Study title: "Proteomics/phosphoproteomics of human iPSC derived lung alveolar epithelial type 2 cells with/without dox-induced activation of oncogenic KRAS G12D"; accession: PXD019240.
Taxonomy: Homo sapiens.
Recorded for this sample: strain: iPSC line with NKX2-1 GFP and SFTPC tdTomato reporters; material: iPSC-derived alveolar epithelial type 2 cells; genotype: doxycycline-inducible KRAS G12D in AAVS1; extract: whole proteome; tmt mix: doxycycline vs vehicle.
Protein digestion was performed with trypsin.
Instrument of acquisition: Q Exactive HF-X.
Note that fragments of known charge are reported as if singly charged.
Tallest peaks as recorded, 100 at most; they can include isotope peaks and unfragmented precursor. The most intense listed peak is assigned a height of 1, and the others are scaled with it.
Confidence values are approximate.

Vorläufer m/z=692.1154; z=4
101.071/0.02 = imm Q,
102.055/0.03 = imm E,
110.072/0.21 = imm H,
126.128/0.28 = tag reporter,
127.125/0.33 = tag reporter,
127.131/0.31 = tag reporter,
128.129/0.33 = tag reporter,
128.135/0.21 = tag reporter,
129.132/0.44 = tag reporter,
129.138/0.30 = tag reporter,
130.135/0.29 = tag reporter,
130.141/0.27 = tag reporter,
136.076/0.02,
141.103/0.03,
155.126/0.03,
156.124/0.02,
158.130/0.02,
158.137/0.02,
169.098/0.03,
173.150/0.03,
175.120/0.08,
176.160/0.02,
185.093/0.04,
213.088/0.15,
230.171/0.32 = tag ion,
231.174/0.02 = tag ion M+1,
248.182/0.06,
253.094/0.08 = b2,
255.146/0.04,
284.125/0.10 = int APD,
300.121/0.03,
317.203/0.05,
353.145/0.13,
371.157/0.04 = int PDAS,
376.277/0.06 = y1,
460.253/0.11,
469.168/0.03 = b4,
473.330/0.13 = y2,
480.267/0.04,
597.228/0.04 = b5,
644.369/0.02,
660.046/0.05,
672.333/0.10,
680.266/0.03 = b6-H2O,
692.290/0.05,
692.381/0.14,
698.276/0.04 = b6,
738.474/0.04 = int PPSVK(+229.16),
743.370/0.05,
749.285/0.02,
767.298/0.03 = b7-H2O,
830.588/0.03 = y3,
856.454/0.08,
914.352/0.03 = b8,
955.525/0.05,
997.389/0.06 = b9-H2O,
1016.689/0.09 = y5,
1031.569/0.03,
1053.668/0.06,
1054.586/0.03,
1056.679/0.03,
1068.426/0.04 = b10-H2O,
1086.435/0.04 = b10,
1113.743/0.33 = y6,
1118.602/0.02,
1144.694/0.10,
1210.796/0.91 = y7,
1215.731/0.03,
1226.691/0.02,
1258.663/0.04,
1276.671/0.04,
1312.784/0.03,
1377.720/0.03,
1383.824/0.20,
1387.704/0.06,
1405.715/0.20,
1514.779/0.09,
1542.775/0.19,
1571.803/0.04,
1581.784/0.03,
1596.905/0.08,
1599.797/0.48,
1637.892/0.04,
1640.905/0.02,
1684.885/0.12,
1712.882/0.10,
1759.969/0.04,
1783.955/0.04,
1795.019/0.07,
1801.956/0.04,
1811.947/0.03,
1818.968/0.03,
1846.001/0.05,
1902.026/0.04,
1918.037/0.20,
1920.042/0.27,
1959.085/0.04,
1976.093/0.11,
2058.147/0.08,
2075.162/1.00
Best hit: DHTDQTSETAPDASVPPSVK(+229.16)PK(+229.16)
Match probability: 0.99
Formula: C113[13C]8H195N29[15N]2O42; Theoretical neutral mass: 2764.4285 Da; Error: +1.4 ppm; Source protein: (E3-independent) E2 ubiquitin-conjugating enzyme (UBE2O, Q9C0C9); Protein positions: 1214-1235; Protein's organism: Homo sapiens; Order not fixed by the main ion series: D1-H2, T3-D4, S7-E8, T9-A10, P11-V15, S18-V19